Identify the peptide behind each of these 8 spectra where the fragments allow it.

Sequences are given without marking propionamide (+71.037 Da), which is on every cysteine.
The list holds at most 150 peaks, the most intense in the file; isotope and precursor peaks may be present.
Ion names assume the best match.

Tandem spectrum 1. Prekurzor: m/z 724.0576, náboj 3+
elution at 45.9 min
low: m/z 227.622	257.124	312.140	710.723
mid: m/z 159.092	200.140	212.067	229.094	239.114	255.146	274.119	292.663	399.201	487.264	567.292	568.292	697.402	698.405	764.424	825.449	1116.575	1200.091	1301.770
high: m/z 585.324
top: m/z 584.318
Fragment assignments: 584.318 b5+, 292.663 b5++, 255.146 b4-H2O++, 567.292 b5-NH3+, 200.140 internal KA, 257.124 internal QGA, 568.292 b5-NH3+ isotope, 585.324 b5+ isotope
ID: LERQGAELKAAEAEVELSAR [60%]; else something else [40%]

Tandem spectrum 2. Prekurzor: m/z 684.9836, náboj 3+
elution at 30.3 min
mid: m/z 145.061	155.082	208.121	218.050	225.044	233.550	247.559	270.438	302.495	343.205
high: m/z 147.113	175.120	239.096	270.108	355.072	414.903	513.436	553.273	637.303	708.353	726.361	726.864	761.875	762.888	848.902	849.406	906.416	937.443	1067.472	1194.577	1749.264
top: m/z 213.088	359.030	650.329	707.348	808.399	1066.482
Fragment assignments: 175.120 y1+, 553.273 y4+, 650.329 y5+, 707.348 y6+, 808.399 y7+, 937.443 y8+, 1066.482 y9+, 1194.577 y10+, 726.361 y13++, 761.875 y14++, 848.902 y15++, 906.416 y16++, 145.061 b2+, 155.082 internal GP, 213.088 internal PD, 270.108 internal GPD, 708.353 y6+ isotope, 726.864 y13++ isotope, 849.406 y15++ isotope
ID: SGPDCAGSLKEETGPSYQR [99%]
PTMs: only the fixed ones
Explained intensity: 62%
Backbone bonds with an ion: 13 of 18

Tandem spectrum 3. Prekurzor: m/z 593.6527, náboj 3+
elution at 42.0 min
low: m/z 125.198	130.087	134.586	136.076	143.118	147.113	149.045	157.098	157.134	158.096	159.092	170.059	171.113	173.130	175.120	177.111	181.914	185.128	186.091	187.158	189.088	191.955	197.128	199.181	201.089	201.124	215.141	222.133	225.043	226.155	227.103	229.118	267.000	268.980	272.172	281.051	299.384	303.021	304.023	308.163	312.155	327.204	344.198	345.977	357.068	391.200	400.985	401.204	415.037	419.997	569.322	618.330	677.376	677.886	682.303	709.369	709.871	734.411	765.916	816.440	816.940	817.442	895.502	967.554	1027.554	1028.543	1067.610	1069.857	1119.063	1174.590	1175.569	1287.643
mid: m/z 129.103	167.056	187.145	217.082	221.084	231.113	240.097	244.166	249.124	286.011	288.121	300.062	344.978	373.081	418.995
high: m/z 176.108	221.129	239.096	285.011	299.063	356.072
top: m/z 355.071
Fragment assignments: 147.113 y1+, 244.166 y2+, 391.200 y3+, 709.369 y12++, 765.916 y13++, 816.440 y14++, 249.124 b2+, 129.103 y1-H2O+, 130.087 y1-NH3+, 226.155 y2-H2O+, 327.204 y3-CH4SO+, 308.163 y5-H2O++, 967.554 y8-CH4SO+, 677.376 y12-CH4SO++, 231.113 b2-H2O+, 344.198 b3-H2O+, 221.129 a2+, 222.133 a2+ isotope, 709.871 y12++ isotope, 816.940 y14++ isotope, 817.442 y14++ 2nd isotope
ID: FTISEAVLERLEM[Oxidation]PK [90%]
PTMs: oxidation on M13
Explained intensity: 19%
Backbone bonds with an ion: 6 of 14

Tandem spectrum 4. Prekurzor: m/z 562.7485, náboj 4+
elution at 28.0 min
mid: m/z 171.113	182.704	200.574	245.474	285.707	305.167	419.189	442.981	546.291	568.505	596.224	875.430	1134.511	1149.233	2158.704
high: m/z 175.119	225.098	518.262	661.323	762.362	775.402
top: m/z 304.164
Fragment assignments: 175.119 y1+, 304.164 y2+, 419.189 y3+, 518.262 y4+, 775.402 y6+, 1134.511 y9+, 225.098 internal SH, 305.167 y2+ isotope
ID: CTSHSETPTVDDEEKVDER [90%]
PTMs: only the fixed ones
Explained intensity: 52%
Backbone bonds with an ion: 6 of 18

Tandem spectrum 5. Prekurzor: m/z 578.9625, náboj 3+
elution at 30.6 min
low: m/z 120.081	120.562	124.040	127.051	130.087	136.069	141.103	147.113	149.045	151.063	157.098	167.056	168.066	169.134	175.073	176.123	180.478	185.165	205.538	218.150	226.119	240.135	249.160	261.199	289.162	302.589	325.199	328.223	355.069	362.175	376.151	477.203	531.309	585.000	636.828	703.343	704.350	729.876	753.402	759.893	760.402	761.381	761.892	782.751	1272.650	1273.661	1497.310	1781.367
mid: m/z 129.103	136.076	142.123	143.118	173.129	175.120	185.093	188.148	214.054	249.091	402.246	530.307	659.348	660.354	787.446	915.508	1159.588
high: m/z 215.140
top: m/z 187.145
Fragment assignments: 175.120 y1+, 289.162 y2+, 402.246 y3+, 530.307 y4+, 659.348 y5+, 787.446 y6+, 915.508 y7+, 1159.588 y9+, 1272.650 y10+, 636.828 y10++, 215.140 b2+, 187.145 a2+, 249.091 internal TM[Oxidation], 362.175 internal ITM[Oxidation], 477.203 internal TM[Oxidation]LD, 176.123 y1+ isotope, 188.148 a2+ isotope, 531.309 y4+ isotope, 660.354 y5+ isotope, 1273.661 y10+ isotope
ID: TITM[Oxidation]LDEQKEQLNR [99%]
PTMs: oxidation on M4
Explained intensity: 58%
Backbone bonds with an ion: 10 of 13

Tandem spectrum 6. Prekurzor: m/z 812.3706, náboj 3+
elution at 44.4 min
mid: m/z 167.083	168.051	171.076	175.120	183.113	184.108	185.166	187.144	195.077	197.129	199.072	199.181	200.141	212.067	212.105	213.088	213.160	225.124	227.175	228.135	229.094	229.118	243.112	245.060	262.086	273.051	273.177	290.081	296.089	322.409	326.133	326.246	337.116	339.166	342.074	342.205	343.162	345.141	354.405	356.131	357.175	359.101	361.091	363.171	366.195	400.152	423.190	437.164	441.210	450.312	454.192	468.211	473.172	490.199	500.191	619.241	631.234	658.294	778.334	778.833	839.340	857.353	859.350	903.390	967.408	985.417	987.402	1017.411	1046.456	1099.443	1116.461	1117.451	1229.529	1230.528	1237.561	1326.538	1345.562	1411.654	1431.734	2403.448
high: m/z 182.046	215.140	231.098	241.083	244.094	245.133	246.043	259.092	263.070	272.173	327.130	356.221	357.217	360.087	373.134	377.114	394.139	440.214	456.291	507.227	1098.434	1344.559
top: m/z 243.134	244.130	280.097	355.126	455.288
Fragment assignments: 280.097 y2+, 394.139 y3+, 507.227 y4+, 259.092 b2+, 373.134 b3+, 857.353 b7+, 985.417 b8+, 1116.461 b9+, 1229.529 b10+, 1344.559 b11+, 262.086 y2-H2O+, 263.070 y2-NH3+, 377.114 y3-NH3+, 490.199 y4-NH3+, 619.241 y5-NH3+, 241.083 b2-H2O+, 355.126 b3-H2O+, 468.211 b4-H2O+, 839.340 b7-H2O+, 967.408 b8-H2O+, 1098.434 b9-H2O+, 1326.538 b11-H2O+, 778.334 b13-H2O++, 231.098 a2+, 345.141 a3+, 339.166 internal ENL-H2O, 356.221 internal LLE, 357.175 internal ENL, 500.191 internal SM[Oxidation]HQ, 356.131 b3-H2O+ isotope, 778.833 b13-H2O++ isotope, 1099.443 b9-H2O+ isotope, 1230.528 b10+ isotope, 1345.562 b11+ isotope
ID: EENLSM[Oxidation]HQMLDQTLLELNNM[Oxidation] [99%]
PTMs: oxidation on M6 and oxidation on M20
Explained intensity: 38%
Backbone bonds with an ion: 10 of 19

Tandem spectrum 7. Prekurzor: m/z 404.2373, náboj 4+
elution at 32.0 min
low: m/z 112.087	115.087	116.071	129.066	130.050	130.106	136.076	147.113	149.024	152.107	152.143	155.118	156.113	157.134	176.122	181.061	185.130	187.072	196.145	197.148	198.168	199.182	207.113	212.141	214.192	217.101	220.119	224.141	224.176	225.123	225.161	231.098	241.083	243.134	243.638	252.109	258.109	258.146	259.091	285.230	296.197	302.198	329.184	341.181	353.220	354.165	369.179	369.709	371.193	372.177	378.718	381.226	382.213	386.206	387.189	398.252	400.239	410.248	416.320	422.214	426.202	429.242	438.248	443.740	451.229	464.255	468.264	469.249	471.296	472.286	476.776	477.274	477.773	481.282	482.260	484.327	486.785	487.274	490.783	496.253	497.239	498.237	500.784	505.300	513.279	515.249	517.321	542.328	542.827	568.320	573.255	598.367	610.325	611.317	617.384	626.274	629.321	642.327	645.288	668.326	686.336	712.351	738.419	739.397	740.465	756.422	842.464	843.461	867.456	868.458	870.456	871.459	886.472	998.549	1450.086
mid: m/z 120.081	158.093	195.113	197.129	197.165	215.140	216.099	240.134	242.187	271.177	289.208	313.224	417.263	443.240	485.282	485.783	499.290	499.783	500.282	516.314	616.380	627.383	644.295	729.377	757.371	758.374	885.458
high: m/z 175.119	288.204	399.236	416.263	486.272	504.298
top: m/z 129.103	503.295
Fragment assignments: 175.119 y1+, 288.204 y2+, 416.263 y3+, 503.295 y4+, 616.380 y5+, 242.187 b2+, 313.224 b3+, 499.290 b5+, 627.383 b6+, 756.422 b7+, 378.718 b7++, 443.240 b8++, 998.549 b9+, 499.783 b9++, 158.093 y1-NH3+, 271.177 y2-NH3+, 398.252 y3-H2O+, 399.236 y3-NH3+, 485.282 y4-H2O+, 486.272 y4-NH3+, 243.638 y4-NH3++, 598.367 y5-H2O+, 224.176 b2-H2O+, 225.161 b2-NH3+, 296.197 b3-NH3+, 353.220 b4-NH3+, 481.282 b5-H2O+, 482.260 b5-NH3+, 738.419 b7-H2O+, 739.397 b7-NH3+, 369.709 b7-H2O++, 867.456 b8-H2O+, 214.192 a2+, 285.230 a3+, 471.296 a5+, 129.066 internal AG, 157.134 internal LA-CO, 185.130 internal LA, 187.072 internal GE, 215.140 internal EL-CO, 216.099 internal SQ, 225.123 internal EL-H2O, 231.098 internal EE-CO, 240.134 internal EK-H2O, 241.083 internal EE-H2O, 243.134 internal EL, 258.109 internal AGE, 258.146 internal EK, 259.091 internal EE, 329.184 internal LSQ, 354.165 internal EEL-H2O, 369.179 internal EKE-H2O, 371.193 internal LAGE, 372.177 internal EEL, 386.206 internal AGEK, 387.189 internal EKE, 112.087 Imm-R-NH3, 176.122 y1+ isotope, 217.101 internal SQ isotope, 289.208 y2+ isotope, 400.239 y3-NH3+ isotope, 417.263 y3+ isotope, 443.740 b8++ isotope, 487.274 y4-NH3+ isotope, 504.298 y4+ isotope, 505.300 y4+ 2nd isotope, 617.384 y5+ isotope, 868.458 b8-H2O+ isotope
ID: KLAGEKEELLSQIR [99%]
PTMs: none
Explained intensity: 61%
Backbone bonds with an ion: 11 of 13

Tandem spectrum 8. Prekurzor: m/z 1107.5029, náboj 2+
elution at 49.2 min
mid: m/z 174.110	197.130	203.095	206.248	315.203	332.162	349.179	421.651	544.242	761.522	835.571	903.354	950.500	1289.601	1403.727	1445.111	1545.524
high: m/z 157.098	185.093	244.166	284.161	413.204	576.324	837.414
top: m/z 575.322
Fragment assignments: 244.166 y2+, 315.203 y3+, 575.322 y5+, 837.414 y7+, 950.500 y8+, 185.093 b2+, 284.161 b3+, 413.204 b4+, 544.242 b5+, 157.098 a2+, 197.130 internal PV, 332.162 internal PYA, 576.324 y5+ isotope
ID: SPVEMDEDFDVIFDPYAPK [99%]
PTMs: none
Explained intensity: 72%
Backbone bonds with an ion: 9 of 18

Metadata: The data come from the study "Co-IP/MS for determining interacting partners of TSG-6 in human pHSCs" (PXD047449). Taxon: Homo sapiens. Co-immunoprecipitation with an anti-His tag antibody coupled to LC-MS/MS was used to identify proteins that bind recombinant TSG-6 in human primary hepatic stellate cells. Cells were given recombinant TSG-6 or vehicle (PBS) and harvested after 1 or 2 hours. Sample conditions: material: primary hepatic stellate cells; treatment: vehicle (PBS); time: 1 h; extract: anti-His tag co-immunoprecipitation. The protease used was trypsin. Run on Orbitrap Fusion, fragmented with HCD.